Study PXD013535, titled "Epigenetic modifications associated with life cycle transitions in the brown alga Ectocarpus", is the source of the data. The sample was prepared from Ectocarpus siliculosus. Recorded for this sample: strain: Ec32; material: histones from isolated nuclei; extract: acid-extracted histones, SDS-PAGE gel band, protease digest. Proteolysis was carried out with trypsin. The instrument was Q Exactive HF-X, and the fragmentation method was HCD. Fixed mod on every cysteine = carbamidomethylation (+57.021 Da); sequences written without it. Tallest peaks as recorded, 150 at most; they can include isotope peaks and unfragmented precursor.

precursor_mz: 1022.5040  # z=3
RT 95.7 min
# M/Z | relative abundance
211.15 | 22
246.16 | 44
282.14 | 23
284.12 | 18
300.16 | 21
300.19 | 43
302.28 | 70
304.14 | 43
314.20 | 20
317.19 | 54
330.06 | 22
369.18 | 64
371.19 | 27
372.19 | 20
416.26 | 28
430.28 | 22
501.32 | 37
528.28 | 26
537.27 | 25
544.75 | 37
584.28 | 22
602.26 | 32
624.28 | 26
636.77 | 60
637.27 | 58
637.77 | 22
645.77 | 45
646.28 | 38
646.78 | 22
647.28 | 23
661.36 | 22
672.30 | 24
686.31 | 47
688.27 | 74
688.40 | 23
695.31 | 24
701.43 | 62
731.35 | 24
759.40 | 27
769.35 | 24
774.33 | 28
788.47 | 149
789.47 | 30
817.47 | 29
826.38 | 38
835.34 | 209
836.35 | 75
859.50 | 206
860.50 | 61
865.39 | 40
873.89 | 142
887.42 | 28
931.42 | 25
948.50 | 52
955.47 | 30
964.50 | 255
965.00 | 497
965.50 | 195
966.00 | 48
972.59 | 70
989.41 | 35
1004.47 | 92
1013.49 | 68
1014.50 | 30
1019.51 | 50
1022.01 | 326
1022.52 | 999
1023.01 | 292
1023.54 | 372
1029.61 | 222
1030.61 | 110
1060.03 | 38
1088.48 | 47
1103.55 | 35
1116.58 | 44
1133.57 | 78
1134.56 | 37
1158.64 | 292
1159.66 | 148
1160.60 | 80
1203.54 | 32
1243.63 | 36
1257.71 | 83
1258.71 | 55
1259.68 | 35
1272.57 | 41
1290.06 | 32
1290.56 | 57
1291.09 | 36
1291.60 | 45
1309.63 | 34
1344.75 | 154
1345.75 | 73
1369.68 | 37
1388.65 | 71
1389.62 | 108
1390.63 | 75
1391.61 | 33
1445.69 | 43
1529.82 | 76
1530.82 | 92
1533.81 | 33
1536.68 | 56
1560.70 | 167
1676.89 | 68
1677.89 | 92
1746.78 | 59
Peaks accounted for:
246.16	y2
282.14	int. EGL-H2O
300.16	int. EGL
304.14	b2
317.19	y3
369.18	int. PGVD
371.19	int. EGLA
430.28	y4
501.32	y5
544.75	b10++
602.26	b11++
624.28	b6-CH4SO
636.77	b12-H2O++
637.27	b12-H2O++ 13C
637.77	b12-H2O++ 13C2
645.77	b12++
646.28	b12++ 13C
646.78	b12++ 13C2
686.31	b13-H2O++
688.27	b6
695.31	b13++
701.43	y7
788.47	y8
789.47	y8 13C
835.34	b7
859.50	y9
860.50	y9 13C
972.59	y10
989.41	b9
1029.61	y11
1030.61	y11 13C
1088.48	b10
1158.64	y12
1257.71	y13
1258.71	y13 13C
1290.56	b12
1309.63	b27-H2O++
1344.75	y14
1345.75	y14 13C
1389.62	b13
1390.63	b13 13C
1529.82	y17
1530.82	y17 13C
1536.68	b14
1676.89	y18
1677.89	y18 13C
Shortlist:
1. RM(+15.99)PGDDFPGVDSVFGGASVEGLASTVALAAR: 99%
Modified residues: oxidation on M2
Elemental formula: C132H209N37O45S
Calculated monoisotopic mass: 3064.4924 Da
Precursor mass error: -0.7 ppm
Share of listed intensity explained: 38%
Taxon: Ectocarpus siliculosus
Stretches of unproven order: R1-M2, P3-D6, P8-G9, G15-A17, T25-V26, A30-R31